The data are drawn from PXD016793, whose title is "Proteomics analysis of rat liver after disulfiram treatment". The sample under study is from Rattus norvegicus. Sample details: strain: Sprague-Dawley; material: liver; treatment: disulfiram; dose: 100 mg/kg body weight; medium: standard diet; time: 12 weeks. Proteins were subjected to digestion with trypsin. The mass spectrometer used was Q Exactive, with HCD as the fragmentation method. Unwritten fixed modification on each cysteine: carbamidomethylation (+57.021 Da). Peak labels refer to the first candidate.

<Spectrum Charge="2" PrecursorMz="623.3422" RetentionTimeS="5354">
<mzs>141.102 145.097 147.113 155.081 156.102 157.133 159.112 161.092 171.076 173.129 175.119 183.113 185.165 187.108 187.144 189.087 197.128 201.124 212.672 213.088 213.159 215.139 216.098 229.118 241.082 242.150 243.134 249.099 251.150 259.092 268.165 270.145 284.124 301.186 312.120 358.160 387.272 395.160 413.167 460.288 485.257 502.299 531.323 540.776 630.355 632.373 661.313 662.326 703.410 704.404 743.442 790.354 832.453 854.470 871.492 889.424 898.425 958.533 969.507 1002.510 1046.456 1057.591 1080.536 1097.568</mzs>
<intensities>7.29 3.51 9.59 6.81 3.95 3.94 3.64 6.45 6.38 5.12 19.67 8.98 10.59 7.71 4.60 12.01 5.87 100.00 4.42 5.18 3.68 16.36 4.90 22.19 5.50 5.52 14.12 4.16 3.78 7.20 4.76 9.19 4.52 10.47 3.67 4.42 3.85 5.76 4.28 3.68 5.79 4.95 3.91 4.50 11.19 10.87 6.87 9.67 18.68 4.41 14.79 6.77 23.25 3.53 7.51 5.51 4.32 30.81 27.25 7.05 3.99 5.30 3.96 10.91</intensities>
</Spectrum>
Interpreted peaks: 175.12 y1 | 387.27 y3 | 502.30 y4 | 630.36 y5 | 743.44 y6 | 958.53 y8 | 1057.59 y9 | 189.09 b2 | 854.47 y7-NH3 | 171.08 b2-H2O | 270.15 b3-H2O | 161.09 a2
Peptide matches:
1. TSVSQLQDIVR, 99%
Formula: C52H92N16O19 | Calculated monoisotopic mass: 1244.6725 Da | Matched intensity: 21% | Cleavages seen: 7 of 10 | Precursor neutral mass: 1244.670 Da